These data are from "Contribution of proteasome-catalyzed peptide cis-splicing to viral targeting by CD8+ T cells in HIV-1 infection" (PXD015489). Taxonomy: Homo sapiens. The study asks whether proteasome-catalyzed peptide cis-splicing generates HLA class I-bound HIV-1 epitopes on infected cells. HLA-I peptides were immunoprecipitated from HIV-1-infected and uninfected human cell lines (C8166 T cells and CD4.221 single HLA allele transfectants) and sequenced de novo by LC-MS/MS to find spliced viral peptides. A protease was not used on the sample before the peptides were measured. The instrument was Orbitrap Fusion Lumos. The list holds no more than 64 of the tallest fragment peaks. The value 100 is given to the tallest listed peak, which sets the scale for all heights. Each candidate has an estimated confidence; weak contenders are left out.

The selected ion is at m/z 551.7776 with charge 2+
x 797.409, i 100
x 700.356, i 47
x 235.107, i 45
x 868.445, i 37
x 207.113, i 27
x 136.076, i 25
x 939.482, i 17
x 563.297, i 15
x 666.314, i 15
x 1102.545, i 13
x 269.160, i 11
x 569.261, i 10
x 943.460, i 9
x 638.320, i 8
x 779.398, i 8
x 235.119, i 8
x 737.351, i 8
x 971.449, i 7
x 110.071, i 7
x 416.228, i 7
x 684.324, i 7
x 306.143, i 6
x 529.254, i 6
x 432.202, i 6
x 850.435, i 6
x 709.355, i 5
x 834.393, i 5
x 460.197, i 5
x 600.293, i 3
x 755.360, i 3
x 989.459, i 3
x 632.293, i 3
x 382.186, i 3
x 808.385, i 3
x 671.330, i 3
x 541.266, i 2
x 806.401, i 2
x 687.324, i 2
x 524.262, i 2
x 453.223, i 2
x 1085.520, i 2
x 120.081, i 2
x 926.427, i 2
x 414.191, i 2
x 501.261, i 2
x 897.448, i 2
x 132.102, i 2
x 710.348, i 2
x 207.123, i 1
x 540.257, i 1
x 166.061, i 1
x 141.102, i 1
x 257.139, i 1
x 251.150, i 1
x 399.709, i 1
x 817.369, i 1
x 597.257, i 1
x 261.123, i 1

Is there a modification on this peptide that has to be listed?
None to report.

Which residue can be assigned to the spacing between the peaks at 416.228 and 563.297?
Gap of 147.069 observed, consistent with residue mass 147.068 for phenylalanine (F).

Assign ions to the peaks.
y1 at 132.102; y2 at 269.160; y3 at 416.228; y4 at 563.297; y5 at 700.356; y6 at 797.409; y7 at 868.445; y8 at 939.482; b2 at 235.107; b3 at 306.143; b5 at 540.257; b6 at 687.324; b7 at 834.393; b8 at 971.449; y2-H2O at 251.150; a2 at 207.113; a7 at 806.401; a8 at 943.460; precursor at 1102.545; PH-CO internal at 207.123; PH internal at 235.119; PHF internal at 382.186; HFF internal at 432.202; APHF internal at 453.223; PHFF internal at 529.254; HFFH internal at 569.261; PHFFH internal at 666.314; H immonium at 110.071; F immonium at 120.081; Y immonium at 136.076

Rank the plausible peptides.
1) YAAPHFFHL, confident

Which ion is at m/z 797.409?
Ion y6 is the peak at m/z 797.409: the last 6 residues (PHFFHL), charge 1+.

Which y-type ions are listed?
y1, y2, y3, y4, y5, y6, y7 and y8.